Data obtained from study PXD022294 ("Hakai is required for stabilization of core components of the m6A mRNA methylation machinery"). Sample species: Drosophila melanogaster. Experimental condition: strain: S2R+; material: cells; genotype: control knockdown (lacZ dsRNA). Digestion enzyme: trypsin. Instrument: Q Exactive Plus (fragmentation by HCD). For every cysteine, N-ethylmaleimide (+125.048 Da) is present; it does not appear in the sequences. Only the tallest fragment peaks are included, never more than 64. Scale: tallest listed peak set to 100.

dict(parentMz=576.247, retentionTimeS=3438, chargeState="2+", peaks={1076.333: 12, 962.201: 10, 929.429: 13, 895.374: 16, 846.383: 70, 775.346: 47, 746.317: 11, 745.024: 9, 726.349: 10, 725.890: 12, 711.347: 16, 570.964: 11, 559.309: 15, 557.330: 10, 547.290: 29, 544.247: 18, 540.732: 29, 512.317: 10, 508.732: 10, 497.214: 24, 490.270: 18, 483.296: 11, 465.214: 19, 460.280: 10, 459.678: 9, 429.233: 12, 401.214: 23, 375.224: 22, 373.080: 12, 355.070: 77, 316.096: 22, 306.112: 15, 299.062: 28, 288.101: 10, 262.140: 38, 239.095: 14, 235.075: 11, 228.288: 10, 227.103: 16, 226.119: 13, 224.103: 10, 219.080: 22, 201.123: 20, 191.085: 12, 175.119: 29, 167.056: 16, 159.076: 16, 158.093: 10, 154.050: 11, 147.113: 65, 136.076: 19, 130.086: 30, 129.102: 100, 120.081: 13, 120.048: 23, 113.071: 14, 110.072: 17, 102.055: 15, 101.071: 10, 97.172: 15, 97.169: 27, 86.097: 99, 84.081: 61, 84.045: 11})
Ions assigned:
147.113,y1 +K
490.270,y4 +PM(ox)V
547.290,y5 +G
775.346,y6 +C
846.383,y7 +A
497.214,y8++ +M(ox)
540.732,y9++ +S
159.076,b2 +AS
306.112,b3 +M(ox)
129.102,y1-H2O
130.086,y1-NH3
483.296,y5-CH4SO
711.347,y6-CH4SO
929.429,y8-CH4SO
465.214,y8-CH4SO++
508.732,y9-CH4SO++
288.101,b3-H2O
544.247,p-CH4SO++
84.081,imm K-NH3
Ranked matches:
* ASM(ox)ACGPM(ox)VK [almost certain, 99%]
Molecular formula: C46H78N12O16S3 | Backbone bonds with an ion: 7 of 9 | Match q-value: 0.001 | From protein: Dynein heavy chain, cytoplasmic (Dhc64C, P37276) | Organism: Drosophila melanogaster | Order not shown by the fragments: P7-V9